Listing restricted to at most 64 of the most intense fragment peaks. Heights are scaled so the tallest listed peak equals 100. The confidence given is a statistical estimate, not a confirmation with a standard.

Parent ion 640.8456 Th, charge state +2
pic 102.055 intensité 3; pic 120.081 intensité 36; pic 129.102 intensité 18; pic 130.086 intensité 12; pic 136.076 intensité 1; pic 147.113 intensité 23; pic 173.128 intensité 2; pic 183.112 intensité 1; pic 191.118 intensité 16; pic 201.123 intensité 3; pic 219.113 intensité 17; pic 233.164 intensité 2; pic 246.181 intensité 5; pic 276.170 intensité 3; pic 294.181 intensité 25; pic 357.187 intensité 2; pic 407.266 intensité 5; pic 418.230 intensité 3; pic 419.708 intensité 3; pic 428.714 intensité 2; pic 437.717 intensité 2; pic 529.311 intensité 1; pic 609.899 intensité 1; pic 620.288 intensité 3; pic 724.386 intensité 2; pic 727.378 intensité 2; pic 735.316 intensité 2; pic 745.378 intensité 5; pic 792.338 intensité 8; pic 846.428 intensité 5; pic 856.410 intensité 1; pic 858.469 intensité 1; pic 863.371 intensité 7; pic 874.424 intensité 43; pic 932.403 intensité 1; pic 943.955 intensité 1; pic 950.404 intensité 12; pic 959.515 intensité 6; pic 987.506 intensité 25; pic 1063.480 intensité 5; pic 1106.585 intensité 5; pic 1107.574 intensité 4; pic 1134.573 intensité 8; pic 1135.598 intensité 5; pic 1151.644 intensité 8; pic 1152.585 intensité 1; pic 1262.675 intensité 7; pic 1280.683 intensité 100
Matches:
  EARSLSTELFK, probability 0.50
  EARSLSTEIFK, probability 0.50
Leucine and isoleucine cannot be told apart here.
Observed mass: 1279.677 Da
Annotation (top candidate): 147.113 = y1 | 294.181 = y2 | 407.266 = y3 | 724.386 = y6 | 1151.644 = y10 | 357.187 = b3 | 745.378 = b7 | 874.424 = b8 | 437.717 = b8++ | 987.506 = b9 | 1134.573 = b10 | 129.102 = y1-H2O | 130.086 = y1-NH3 | 276.170 = y2-H2O | 727.378 = b7-H2O | 856.410 = b8-H2O | 428.714 = b8-H2O++ | 102.055 = a1 | 846.428 = a8 | 959.515 = a9 | 1106.585 = a10 | 1280.683 = prec | 173.128 = internal SL-CO | 183.112 = internal SL-H2O | 201.123 = internal SL | 120.081 = immonium F

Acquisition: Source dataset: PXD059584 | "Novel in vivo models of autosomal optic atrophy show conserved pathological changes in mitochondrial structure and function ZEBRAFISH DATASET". Sampled organism(s): Danio rerio. Experimental condition: material: larval heads. Proteolysis: trypsin. MS/MS acquired on Q Exactive. Multiply charged fragments may be listed at their singly charged m/z, since the data were charge-deconvoluted.